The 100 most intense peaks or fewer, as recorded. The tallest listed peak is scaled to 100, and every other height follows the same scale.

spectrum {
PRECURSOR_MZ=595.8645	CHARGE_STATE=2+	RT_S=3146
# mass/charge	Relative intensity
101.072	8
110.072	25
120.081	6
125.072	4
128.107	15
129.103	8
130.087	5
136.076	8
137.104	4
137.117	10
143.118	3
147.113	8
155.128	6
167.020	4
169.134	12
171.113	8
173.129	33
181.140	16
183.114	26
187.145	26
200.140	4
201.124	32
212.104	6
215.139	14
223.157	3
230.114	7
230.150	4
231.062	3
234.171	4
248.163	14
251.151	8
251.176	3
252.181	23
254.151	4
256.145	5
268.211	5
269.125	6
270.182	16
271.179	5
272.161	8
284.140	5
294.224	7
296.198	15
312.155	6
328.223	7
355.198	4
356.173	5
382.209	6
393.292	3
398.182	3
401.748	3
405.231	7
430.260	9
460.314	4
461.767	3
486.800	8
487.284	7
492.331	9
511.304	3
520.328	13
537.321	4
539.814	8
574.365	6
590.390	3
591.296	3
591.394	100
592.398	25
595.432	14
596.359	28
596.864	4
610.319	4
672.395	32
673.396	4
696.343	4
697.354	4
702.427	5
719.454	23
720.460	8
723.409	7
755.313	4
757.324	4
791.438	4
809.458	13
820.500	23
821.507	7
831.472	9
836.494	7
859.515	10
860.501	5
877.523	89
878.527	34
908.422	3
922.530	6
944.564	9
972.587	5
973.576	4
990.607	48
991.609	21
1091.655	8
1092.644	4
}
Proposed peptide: VTLGTQPTVLR[+6.0201]
Confidence: near certain
Alternatives: none close
Mods: a heavy SILAC label on R11
Monoisotopic mass: 1189.7126 Da
Precursor mass error: +1.5 ppm
Intensity explained: 58%
Cleavages seen: 9 of 10
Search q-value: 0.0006
Protein match: DNA damage-binding protein 1 (DDB1, Q16531)
Location: 629-639
Annotation: [(591.39, "y5"), (877.52, "y8"), (990.61, "y9"), (878.53, "y8 isotope"), (173.13, "a2"), (201.12, "b2"), (187.15, "int(TL-28)"), (183.11, "b2-18"), (592.40, "y5 isotope"), (820.50, "y7"), (719.45, "y6"), (991.61, "y9 isotope"), (181.14, "y1"), (296.20, "y5^2+"), (215.14, "int(TL)"), (859.52, "y8-18"), (430.26, "y8-18^2+"), (1091.66, "y10"), (171.11, "int(LG)"), (720.46, "y6 isotope"), (486.80, "y9-18^2+"), (272.16, "int(TLG)"), (101.07, "imm. Q"), (230.11, "int(TQ)"), (821.51, "y7 isotope"), (294.22, "y2"), (212.10, "int(TQ-18)"), (574.37, "y5-17"), (860.50, "y8-17"), (702.43, "y6-17"), (973.58, "y9-17"), (254.15, "int(TLG-18)"), (537.32, "y10-18^2+"), (393.29, "y3"), (401.75, "y7-18^2+"), (143.12, "int(LG-28)")]

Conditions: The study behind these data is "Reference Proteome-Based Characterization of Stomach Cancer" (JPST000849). The sample originates from Homo sapiens. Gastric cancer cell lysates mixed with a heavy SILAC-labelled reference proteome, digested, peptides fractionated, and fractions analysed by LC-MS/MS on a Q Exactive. Experimental condition: strain: SNU-16; material: cells; health: stomach cancer; fraction: fraction 6. Peptides were generated by digestion with trypsin. The peptide ions were fragmented by HCD; the mass spectrometer was Q Exactive.